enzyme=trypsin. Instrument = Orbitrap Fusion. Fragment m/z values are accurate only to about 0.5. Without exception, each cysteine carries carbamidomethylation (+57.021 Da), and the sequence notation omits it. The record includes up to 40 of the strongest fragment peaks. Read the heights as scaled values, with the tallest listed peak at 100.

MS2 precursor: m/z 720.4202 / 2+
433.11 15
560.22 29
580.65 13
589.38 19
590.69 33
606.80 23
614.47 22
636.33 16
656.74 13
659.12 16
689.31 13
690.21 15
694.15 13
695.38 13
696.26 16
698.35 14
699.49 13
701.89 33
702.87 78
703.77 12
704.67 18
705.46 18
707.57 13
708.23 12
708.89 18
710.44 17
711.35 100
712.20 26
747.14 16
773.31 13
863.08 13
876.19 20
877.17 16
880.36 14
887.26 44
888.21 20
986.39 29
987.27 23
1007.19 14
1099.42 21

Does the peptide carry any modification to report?
No, none.

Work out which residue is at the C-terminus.
It is arginine (R).

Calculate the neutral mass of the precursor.
A neutral mass of 1438.826 Da follows from (m/z − 1.00728) × 2.

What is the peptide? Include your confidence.
- LNILVNNVGTNLR: almost certain

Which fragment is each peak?
560.22 = y5; 659.12 = y6; 773.31 = y7; 887.26 = y8; 986.39 = y9; 1099.42 = y10; 606.80 = y11^2; 880.36 = b8; 711.35 = prec-H2O^2; 888.21 = y8 isotope; 987.27 = y9 isotope

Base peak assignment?
The peak at m/z 711.35 is prec-H2O^2: the whole peptide after loss of water.

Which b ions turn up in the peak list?
b8.